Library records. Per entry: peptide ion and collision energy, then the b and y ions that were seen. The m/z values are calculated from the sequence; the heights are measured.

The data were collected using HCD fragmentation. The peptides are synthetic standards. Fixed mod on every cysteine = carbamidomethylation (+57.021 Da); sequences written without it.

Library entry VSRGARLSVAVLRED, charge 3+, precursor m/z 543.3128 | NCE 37
x=548.833 y=1000 b11++
x=702.378 y=979 y6
x=499.299 y=779 b10++
x=314.188 y=578 b6++
x=643.365 y=568 y12++
x=605.375 y=464 b12++
x=631.341 y=399 y5
x=532.273 y=377 y4
x=888.479 y=227 y8
x=801.446 y=225 y7
x=134.045 y=208 y1
x=401.227 y=167 y7++
x=1001.563 y=155 y9
x=414.246 y=120 b8++
x=463.780 y=101 b9++
x=419.188 y=98 y3
x=343.209 y=95 b3
x=187.108 y=86 b2
x=471.267 y=52 b5
x=370.730 y=32 b7++

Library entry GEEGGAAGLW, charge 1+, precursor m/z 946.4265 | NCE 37
x=187.071 y=1000 b2
x=205.097 y=862 y1
x=316.114 y=473 b3
x=318.181 y=291 y2
x=373.135 y=192 b4
x=501.194 y=119 b6
x=629.253 y=72 b8
x=430.157 y=54 b5

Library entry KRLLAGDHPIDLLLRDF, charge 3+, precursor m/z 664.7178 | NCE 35
x=891.493 y=1000 y7
x=891.516 y=1000 b8
x=754.457 y=689 b7
x=446.262 y=652 b8++
x=665.385 y=398 b12++
x=1101.630 y=348 y9
x=1101.653 y=348 b10
x=551.319 y=339 y9++
x=551.330 y=339 b10++
x=776.466 y=335 y6
x=1004.578 y=236 y8
x=608.844 y=207 b11++
x=663.382 y=203 y5
x=494.788 y=164 b9++
x=550.298 y=149 y4
x=166.086 y=139 y1
x=377.732 y=57 b7++
x=619.848 y=44 y10++
x=437.214 y=39 y3
x=721.928 y=33 b13++
x=285.203 y=32 b2
x=281.113 y=31 y2
x=639.430 y=30 b6
x=778.470 y=28 b14++
x=854.475 y=22 y15++
x=582.409 y=22 b5
x=741.391 y=14 y13++
x=511.371 y=13 b4

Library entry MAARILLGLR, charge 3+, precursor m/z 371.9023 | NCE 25
x=491.830 y=1000 y9++
x=456.311 y=307 y8++
x=458.309 y=83 y4
x=345.224 y=81 y3
x=175.119 y=31 y1
x=656.391 y=31 b6
x=543.307 y=29 b5
x=571.393 y=20 y5
x=203.085 y=19 b2
x=684.477 y=15 y6
x=430.223 y=14 b4
x=420.793 y=9 y7++
x=272.157 y=9 b5++
x=288.203 y=6 y2
x=215.615 y=5 b4++
x=229.658 y=4 y4++
x=328.699 y=4 b6++
x=274.122 y=1 b3
x=173.116 y=1 y3++

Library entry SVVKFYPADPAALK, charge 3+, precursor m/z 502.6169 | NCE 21
x=660.372 y=1000 y12++
x=499.324 y=779 y5
x=724.403 y=673 b6
x=391.724 y=577 y8++
x=614.351 y=521 y6
x=187.108 y=389 b2
x=685.388 y=305 y7
x=782.441 y=303 y8
x=250.166 y=298 y5++
x=411.231 y=228 b7++
x=1007.520 y=114 b9
x=610.837 y=96 y11++
x=561.340 y=90 b5
x=307.679 y=83 y6++
x=1092.572 y=70 y10
x=504.263 y=65 b9++
x=446.750 y=59 b8++
x=892.493 y=56 b8
x=402.271 y=42 y4
x=286.176 y=33 b3
x=362.705 y=32 b6++
x=945.504 y=31 y9
x=147.113 y=28 y1
x=588.308 y=21 b11++
x=331.234 y=20 y3
x=414.271 y=12 b4
x=473.256 y=11 y9++
x=260.197 y=11 y2

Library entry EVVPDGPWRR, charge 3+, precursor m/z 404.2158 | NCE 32
x=336.190 y=1000 y5++
x=442.230 y=526 y7++
x=393.704 y=122 y6++
x=491.764 y=120 y8++
x=175.119 y=72 y1
x=229.118 y=44 b2
x=671.374 y=16 y5
x=307.680 y=16 y4++
x=541.299 y=10 y9++
x=786.401 y=10 y6
x=517.299 y=6 y3
x=331.220 y=4 y2
x=614.352 y=4 y4
x=883.453 y=3 y7

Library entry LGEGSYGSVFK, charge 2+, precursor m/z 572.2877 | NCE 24
x=1030.484 y=1000 y10
x=844.420 y=929 y8
x=171.113 y=545 b2
x=973.463 y=433 y9
x=537.303 y=423 y5
x=700.366 y=352 y6
x=300.155 y=319 b3
x=787.398 y=270 y7
x=294.181 y=188 y2
x=487.235 y=142 y9++
x=147.113 y=133 y1
x=515.746 y=95 y10++
x=357.177 y=92 b4
x=480.282 y=75 y4
x=393.250 y=57 y3
x=444.209 y=50 b5
x=607.272 y=36 b6
x=997.463 y=28 b10
x=850.394 y=27 b9
x=394.203 y=25 y7++
x=350.687 y=22 y6++
x=422.714 y=12 y8++
x=664.294 y=9 b7
x=751.326 y=8 b8

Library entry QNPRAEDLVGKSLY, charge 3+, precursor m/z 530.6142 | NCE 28
x=567.314 y=1000 y5
x=674.367 y=805 y12++
x=666.382 y=449 y6
x=182.081 y=429 y1
x=243.109 y=219 b2
x=333.695 y=209 y6++
x=406.188 y=131 b7++
x=462.730 y=128 b8++
x=731.388 y=113 y13++
x=924.453 y=99 b8
x=811.369 y=94 b7
x=510.292 y=53 y4
x=295.165 y=49 y2
x=340.162 y=49 b3
x=648.339 y=44 b12++
x=704.881 y=39 b13++
x=382.197 y=37 y3
x=512.265 y=33 b9++
x=512.271 y=33 y9++
x=894.493 y=26 y8
x=390.237 y=25 y7++
x=348.675 y=24 b6++
x=625.841 y=21 y11++
x=540.775 y=21 b10++
x=1080.543 y=19 b10
x=1023.522 y=14 b9
x=1023.536 y=14 y9
x=604.823 y=10 b11++
x=284.154 y=5 b5++
x=284.160 y=5 y5++
x=496.263 y=3 b4

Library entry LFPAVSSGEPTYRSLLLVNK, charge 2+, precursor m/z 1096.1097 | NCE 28
x=966.033 y=1000 y18++
x=966.035 y=1000 b18++
x=261.156 y=179 y2
x=261.160 y=179 b2
x=1303.773 y=168 y11
x=360.224 y=110 y3
x=1086.547 y=77 b11
x=1663.901 y=75 y15
x=473.308 y=69 y4
x=859.959 y=60 b16++
x=1039.568 y=57 y19++
x=528.318 y=35 b5
x=1489.837 y=30 y13
x=832.454 y=30 y15++
x=429.250 y=27 b4
x=916.501 y=26 b17++
x=1023.057 y=23 b19++
x=881.989 y=20 y16++
x=888.446 y=20 b9

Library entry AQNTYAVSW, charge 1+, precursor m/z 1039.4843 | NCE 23
x=748.362 y=1000 b7
x=649.294 y=497 b6
x=835.394 y=346 b8
x=578.257 y=254 b5
x=415.194 y=115 b4
x=625.298 y=109 y5
x=840.389 y=55 y7
x=292.129 y=44 y2
x=726.346 y=43 y6
x=314.146 y=38 b3
x=462.235 y=31 y4
x=200.103 y=19 b2
x=391.198 y=15 y3
x=205.097 y=7 y1
x=968.447 y=4 y8

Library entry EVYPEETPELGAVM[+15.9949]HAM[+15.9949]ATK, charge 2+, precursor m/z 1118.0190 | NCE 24
x=922.432 y=1000 y17++
x=1387.671 y=309 y13
x=1003.964 y=281 y18++
x=848.367 y=129 b7
x=1048.491 y=85 y10
x=1488.719 y=67 y14
x=229.118 y=64 b2
x=1843.856 y=64 y17
x=744.863 y=53 y14++
x=747.320 y=37 b6
x=1187.547 y=36 b10
x=537.270 y=35 y5
x=1414.674 y=34 b13
x=809.384 y=31 y15++
x=821.364 y=30 y7
x=694.339 y=30 y13++
x=392.182 y=29 b3

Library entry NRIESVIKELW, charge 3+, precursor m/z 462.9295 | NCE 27
x=600.310 y=1000 b5
x=688.403 y=947 y5
x=699.378 y=580 b6
x=575.319 y=508 y4
x=591.846 y=497 b10++
x=205.097 y=479 y1
x=535.304 y=418 b9++
x=812.462 y=402 b7
x=513.278 y=387 b4
x=384.235 y=162 b3
x=271.151 y=136 b2
x=344.705 y=123 y5++
x=874.503 y=88 y7
x=318.181 y=75 y2
x=787.471 y=72 y6
x=300.659 y=65 b5++
x=394.239 y=39 y6++
x=257.143 y=36 b4++
x=447.224 y=36 y3
x=940.557 y=35 b8
x=350.193 y=15 b6++
x=470.782 y=14 b8++
x=636.869 y=14 y10++
x=406.735 y=8 b7++
x=1069.600 y=7 b9

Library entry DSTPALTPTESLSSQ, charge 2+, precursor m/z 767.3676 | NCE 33
x=147.076 y=1000 y1
x=234.108 y=326 y2
x=848.400 y=239 y8
x=321.140 y=105 y3
x=949.447 y=86 y9
x=521.257 y=62 y5
x=585.288 y=62 b6
x=472.204 y=58 b5
x=203.066 y=57 b2
x=686.336 y=40 b7
x=434.225 y=29 y4

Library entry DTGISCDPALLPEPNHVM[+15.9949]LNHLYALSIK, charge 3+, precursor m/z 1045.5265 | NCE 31
x=996.522 y=1000 y17++
x=1193.651 y=651 y21++
x=274.103 y=480 b3
x=883.475 y=454 y15++
x=1053.064 y=423 y18++
x=387.187 y=269 b4
x=347.229 y=181 y3
x=474.219 y=177 b5
x=531.350 y=150 y5
x=1374.696 y=144 y24++
x=694.413 y=138 y6
x=460.313 y=123 y4
x=217.082 y=118 b2
x=1109.606 y=114 y19++
x=1251.165 y=108 y22++
x=749.277 y=104 b7
x=1030.451 y=94 b10
x=917.367 y=85 b9
x=634.250 y=78 b6
x=1992.037 y=73 y17
x=1145.125 y=68 y20++
x=1143.535 y=68 b11
x=147.113 y=67 y1
x=777.927 y=64 y13++
x=1318.719 y=58 y11
x=807.497 y=57 y7
x=944.556 y=53 y8
x=1331.180 y=53 y23++
x=260.197 y=48 y2
x=1417.787 y=42 y12
x=947.996 y=41 y16++
x=1765.942 y=41 y15
x=1058.599 y=40 y9
x=1171.683 y=25 y10
x=834.948 y=25 y14++